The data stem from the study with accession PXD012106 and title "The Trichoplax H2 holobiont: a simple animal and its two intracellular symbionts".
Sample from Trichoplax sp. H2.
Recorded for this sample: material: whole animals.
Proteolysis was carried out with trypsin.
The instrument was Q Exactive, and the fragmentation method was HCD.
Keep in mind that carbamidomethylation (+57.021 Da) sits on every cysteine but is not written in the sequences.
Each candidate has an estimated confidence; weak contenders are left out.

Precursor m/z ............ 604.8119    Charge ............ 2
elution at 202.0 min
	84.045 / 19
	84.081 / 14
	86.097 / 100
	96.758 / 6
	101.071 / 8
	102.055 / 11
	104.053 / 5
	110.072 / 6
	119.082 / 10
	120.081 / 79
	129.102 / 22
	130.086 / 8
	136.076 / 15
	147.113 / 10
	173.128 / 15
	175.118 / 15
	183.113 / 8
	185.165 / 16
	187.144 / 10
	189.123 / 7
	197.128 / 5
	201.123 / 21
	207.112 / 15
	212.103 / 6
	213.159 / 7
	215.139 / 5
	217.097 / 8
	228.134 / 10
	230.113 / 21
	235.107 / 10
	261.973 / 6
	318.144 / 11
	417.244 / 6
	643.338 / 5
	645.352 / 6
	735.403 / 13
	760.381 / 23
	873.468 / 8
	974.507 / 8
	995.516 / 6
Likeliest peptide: FSTIDEVIER (99%)
Modified residues: none
Elemental formula: C53H85N13O19
Error: +0.6 ppm
Cleavages seen: 6 of 9
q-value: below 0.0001
Neutral mass: 1207.609 Da
Ions assigned: [(175.12, "y1"), (417.24, "y3"), (645.35, "y5"), (760.38, "y6"), (873.47, "y7"), (974.51, "y8"), (235.11, "b2"), (217.10, "b2-H2O"), (318.14, "b3-H2O"), (207.11, "a2"), (185.17, "int VI-CO"), (187.14, "int TI-CO"), (197.13, "int TI-H2O"), (213.16, "int VI"), (215.14, "int TI"), (84.05, "immonium E-H2O"), (86.10, "immonium L/I"), (102.06, "immonium E"), (120.08, "immonium F")]